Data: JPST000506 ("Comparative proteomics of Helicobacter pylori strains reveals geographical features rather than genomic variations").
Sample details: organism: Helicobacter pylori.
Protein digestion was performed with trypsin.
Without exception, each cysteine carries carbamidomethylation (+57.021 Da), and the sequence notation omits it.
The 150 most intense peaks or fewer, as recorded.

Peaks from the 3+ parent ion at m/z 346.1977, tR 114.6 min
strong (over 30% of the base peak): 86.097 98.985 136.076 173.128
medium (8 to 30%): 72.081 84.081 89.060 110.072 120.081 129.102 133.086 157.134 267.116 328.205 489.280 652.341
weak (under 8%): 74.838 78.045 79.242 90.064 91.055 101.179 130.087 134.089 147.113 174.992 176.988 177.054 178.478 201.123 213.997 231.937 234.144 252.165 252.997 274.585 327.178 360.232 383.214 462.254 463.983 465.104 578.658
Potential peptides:
- LASLYEGRK (near certain, 98%)
PTMs: none
Theoretical neutral mass: 1035.5713 Da
Cleavages seen: 6 of 8
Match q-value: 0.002
Order taken from the database: A2-S3, G7-R8
Peak assignments: imm(K-NH3) 84.081 | imm(L/I) 86.097 | y1-H2O 129.102 | y1-NH3 130.087 | imm(Y) 136.076 | y1 147.113 | a2 157.134 | internal SL-CO 173.128 | internal SL 201.123 | y3 360.232 | y6^2 383.214 | y8^2 462.254 | y4 489.280 | y5 652.341